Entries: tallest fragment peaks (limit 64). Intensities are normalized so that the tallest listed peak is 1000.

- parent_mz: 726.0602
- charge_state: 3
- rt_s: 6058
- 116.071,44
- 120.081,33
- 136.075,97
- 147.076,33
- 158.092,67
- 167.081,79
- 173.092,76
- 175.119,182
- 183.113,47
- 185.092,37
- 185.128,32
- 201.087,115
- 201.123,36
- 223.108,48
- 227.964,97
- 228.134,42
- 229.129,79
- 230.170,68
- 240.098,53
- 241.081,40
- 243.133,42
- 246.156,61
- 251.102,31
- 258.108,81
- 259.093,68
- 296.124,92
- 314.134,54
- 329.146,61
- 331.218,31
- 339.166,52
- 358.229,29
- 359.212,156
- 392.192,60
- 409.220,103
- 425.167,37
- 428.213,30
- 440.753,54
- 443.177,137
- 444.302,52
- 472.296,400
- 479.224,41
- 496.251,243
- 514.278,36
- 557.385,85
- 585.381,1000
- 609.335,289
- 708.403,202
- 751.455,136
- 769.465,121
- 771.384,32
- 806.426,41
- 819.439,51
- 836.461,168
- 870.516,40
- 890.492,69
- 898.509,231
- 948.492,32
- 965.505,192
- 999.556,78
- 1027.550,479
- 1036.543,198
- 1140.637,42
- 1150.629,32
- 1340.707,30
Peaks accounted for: 136.075 is Y immonium, 158.092 is y1-NH3, 167.081 is int PS-H2O, 173.092 is int AE-CO, 175.119 is y1, 183.113 is int LS-H2O, 185.092 is int PS, 185.128 is int LA, 201.087 is int AE, 201.123 is int LS, 223.108 is int SY-CO, 228.134 is int QV, 229.129 is y2-NH3, 230.170 is intact tag, 240.098 is int EQ-H2O, 241.081 is int EE-H2O, 243.133 is int EL, 246.156 is y2, 251.102 is int SY, 258.108 is int EQ, 259.093 is int EE, 296.124 is int PSE-H2O, 314.134 is int PSE, 329.146 is int AEQ, 331.218 is a1, 359.212 is b1, 392.192 is y3-NH3, 409.220 is y3, 428.213 is int AEQV, 443.177 is int PSEE, 444.302 is a2, 472.296 is b2, 479.224 is y4-NH3, 496.251 is y4, 557.385 is a3, 585.381 is b3, 609.335 is y5, 708.403 is y6, 751.455 is b5-H2O, 769.465 is b5, 819.439 is y7-NH3, 836.461 is y7, 870.516 is a6, 898.509 is b6, 965.505 is y8, 999.556 is a7, 1027.550 is b7, 1036.543 is y9, 1140.637 is b8, 1340.707 is b10
Proposed sequence: [+229.1629]-ELLPSEELAEQVLSYAR 99%
Modifications: a TMT 6/10/11-plex tag on the N-terminus
Chemical formula: C94[13C]4H159N22[15N]O32
Monoisotopic mass: 2175.1626 Da
Error: -1.8 ppm
Intensity explained: 91%
Bonds covered: 15 of 16
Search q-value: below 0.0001
From protein: 26S proteasome non-ATPase regulatory subunit 8 (Rpn12, Q9V436)
Protein's organism: Drosophila melanogaster
Residues whose order the peaks leave open: P4-S5

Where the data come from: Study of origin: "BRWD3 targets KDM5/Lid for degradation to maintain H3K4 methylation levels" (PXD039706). The sample originates from Drosophila melanogaster. The sample: material: embryos; time: 18-24 h after egg laying; extract: anti-HA immunoprecipitation; mixed conditions: BRWD3-HA IP and Oregon-R control IP, 3 replicates each. Proteins were proteolysed with trypsin. Run on Orbitrap Fusion, fragmented with HCD.